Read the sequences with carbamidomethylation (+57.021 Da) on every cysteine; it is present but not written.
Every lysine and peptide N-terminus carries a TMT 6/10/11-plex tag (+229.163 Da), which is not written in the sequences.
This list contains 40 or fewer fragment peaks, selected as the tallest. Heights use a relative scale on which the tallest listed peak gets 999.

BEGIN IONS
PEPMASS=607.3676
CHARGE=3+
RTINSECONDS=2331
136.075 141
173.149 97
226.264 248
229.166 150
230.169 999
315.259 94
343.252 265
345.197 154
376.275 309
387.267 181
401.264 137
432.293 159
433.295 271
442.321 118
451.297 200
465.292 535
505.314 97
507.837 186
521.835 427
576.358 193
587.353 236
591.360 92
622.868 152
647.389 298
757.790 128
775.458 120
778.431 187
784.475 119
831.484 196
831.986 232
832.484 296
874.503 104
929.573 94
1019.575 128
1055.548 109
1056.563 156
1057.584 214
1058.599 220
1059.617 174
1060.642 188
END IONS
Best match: DKVQLMAAEK, very strong
Cleavages seen: 8 of 9 | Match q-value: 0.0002 | Organism: Homo sapiens | Order taken from the database: K2-V3
Peak identities: 230.169: tag ion, 345.197: b1, 376.275: y1, 401.264: b3++, 465.292: b4++, 505.314: y2, 521.835: b5++, 576.358: y3, 587.353: b6++, 622.868: b7++, 647.389: y4, 778.431: y5, 874.503: y6-NH3, 929.573: b4, 1019.575: y7

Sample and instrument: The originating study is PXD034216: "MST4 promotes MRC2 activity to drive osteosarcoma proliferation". The sample was taken from Homo sapiens. Experimental condition: strain: SaOS-2; material: osteosarcoma cells; tmt mix: MST4 overexpression and empty vector control, three replicates each. Digestion of the proteins employed trypsin. Acquisition details: instrument Orbitrap Fusion, fragmentation HCD.